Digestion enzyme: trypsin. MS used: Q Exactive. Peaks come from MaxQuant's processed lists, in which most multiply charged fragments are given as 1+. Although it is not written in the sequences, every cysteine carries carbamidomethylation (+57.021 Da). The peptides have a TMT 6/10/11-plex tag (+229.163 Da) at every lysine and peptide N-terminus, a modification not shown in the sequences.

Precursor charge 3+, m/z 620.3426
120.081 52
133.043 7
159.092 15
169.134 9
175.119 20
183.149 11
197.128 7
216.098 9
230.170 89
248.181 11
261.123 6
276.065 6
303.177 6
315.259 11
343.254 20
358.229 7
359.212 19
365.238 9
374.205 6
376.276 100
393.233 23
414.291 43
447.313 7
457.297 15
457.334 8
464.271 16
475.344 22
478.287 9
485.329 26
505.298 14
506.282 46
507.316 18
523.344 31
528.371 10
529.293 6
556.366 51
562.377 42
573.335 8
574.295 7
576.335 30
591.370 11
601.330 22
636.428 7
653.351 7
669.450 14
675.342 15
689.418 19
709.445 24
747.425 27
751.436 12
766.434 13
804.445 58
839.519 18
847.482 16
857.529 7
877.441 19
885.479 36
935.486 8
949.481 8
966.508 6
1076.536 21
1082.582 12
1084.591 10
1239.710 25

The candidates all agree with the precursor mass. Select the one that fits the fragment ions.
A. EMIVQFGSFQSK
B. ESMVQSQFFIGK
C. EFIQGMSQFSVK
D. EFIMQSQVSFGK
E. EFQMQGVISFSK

The answer is C, EFIQGMSQFSVK.

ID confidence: 0.99
Peak assignments:
  376.276 y1+
  475.344 y2+
  562.377 y3+
  709.445 y4+
  359.212 b1+
  506.282 b2+
  747.425 b4+
  804.445 b5+
  935.486 b6+
  457.334 y2-H2O+
  478.287 a2+
  591.370 a3+
  120.081 F immonium
  230.170 cleaved tag